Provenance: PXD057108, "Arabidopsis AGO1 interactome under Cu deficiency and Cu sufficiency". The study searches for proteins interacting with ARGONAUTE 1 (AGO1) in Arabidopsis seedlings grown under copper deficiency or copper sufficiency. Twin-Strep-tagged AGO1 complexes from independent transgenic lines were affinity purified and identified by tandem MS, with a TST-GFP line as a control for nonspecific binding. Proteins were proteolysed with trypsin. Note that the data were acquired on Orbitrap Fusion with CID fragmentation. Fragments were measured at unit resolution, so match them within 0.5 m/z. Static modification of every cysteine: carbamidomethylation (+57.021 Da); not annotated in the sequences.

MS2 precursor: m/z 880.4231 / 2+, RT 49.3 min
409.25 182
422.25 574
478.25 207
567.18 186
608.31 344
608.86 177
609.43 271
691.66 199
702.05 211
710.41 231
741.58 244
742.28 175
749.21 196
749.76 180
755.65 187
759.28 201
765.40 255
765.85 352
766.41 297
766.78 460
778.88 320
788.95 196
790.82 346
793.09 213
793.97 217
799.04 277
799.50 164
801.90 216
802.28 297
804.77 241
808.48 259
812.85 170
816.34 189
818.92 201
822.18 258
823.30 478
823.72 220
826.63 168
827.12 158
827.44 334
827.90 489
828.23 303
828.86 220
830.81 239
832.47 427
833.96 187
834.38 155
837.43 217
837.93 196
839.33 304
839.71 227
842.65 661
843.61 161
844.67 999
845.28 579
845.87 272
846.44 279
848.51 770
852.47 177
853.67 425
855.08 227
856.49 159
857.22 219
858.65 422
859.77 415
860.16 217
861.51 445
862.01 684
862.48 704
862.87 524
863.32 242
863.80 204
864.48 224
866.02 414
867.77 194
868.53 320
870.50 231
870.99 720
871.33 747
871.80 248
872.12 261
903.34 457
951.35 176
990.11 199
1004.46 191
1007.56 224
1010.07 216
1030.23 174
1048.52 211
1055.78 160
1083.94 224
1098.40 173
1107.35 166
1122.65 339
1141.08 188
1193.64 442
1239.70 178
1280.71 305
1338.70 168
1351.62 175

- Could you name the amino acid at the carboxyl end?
  That is lysine (K).

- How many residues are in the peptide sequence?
  Number of residues: 18.

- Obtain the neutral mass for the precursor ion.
  A neutral mass of 1758.832 Da follows from (m/z − 1.00728) × 2.

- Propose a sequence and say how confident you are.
  FGGM[Oxidation]ASADQSTGIVFGAK
Probability: 0.99

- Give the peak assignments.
  409.25 (b4), 422.25 (y4), 567.18 (b6), 871.33 (precursor-H2O²⁺), 951.35 (b10-NH3), 1007.56 (y10), 1122.65 (y11), 1193.64 (y12), 1239.70 (b13), 1280.71 (y13), 1338.70 (b14), 1351.62 (y14)

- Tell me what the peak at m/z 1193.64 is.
  The peak at m/z 1193.64 belongs to y12, i.e. the last 12 residues (ADQSTGIVFGAK), charge 1+.

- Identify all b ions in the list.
  b4, b6, b13 and b14.

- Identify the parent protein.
  Nuclear pore complex protein NUP1 (NUP1, Q9CAF4), residues 869 to 886 (other genes whose proteins hold it: 2).

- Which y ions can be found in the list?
  y4, y10, y11, y12, y13 and y14.